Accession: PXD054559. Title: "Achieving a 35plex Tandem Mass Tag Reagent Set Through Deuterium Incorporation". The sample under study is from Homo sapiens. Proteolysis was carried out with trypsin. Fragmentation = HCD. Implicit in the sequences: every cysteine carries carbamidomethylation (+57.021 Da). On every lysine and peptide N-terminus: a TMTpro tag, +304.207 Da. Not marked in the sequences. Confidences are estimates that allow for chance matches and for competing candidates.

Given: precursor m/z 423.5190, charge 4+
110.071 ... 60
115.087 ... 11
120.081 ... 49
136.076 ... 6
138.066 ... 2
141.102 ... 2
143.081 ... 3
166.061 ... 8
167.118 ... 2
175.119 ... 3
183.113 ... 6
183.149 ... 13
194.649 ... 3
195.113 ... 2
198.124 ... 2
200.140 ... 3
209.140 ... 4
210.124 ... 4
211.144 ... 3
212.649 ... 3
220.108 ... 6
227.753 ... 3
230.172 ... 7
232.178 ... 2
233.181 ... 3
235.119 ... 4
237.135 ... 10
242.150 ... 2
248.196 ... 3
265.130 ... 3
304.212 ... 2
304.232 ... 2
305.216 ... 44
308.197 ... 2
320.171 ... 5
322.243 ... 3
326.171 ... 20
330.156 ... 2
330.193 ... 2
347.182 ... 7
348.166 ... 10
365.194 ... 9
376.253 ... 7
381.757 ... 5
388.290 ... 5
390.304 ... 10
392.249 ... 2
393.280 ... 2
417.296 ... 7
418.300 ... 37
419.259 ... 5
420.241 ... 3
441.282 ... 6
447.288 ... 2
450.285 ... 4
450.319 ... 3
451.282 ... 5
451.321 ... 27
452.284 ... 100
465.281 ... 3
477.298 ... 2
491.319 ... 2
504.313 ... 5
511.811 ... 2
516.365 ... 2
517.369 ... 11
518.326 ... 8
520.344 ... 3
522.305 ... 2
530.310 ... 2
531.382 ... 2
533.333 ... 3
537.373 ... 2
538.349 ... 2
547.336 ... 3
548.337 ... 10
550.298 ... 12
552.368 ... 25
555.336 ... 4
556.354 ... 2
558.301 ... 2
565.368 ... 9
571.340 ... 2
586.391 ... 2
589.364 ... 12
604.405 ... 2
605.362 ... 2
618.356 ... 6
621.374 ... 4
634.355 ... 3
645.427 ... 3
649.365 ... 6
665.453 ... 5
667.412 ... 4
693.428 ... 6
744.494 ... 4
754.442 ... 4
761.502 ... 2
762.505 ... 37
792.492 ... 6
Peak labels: 451.321: y1, 552.368: y2, 665.453: y3, 762.505: y4, 381.757: y4^2, 450.285: y5^2, 452.284: b1, 565.368: b2, 693.428: b3, 792.492: b4, 465.281: b5^2, 744.494: y4-18, 441.282: y5-18^2, 555.336: y7-17^2, 537.373: a2, 419.259: p-17^4, 183.149: PI-28 internal, 209.140: VH-28 internal, 211.144: PI internal, 235.119: HP internal, 237.135: VH internal, 242.150: IQ internal, 365.194: QVH internal, 110.071: imm(H), 120.081: imm(F), 305.216: whole tag
ID: FIQVHPITK
Confidence: 99%
Modified residues: only the fixed ones
Calculated mass: 1690.0427 Da
Error: +2.5 ppm
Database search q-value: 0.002
Species: Homo sapiens
Residues the ladder does not order: none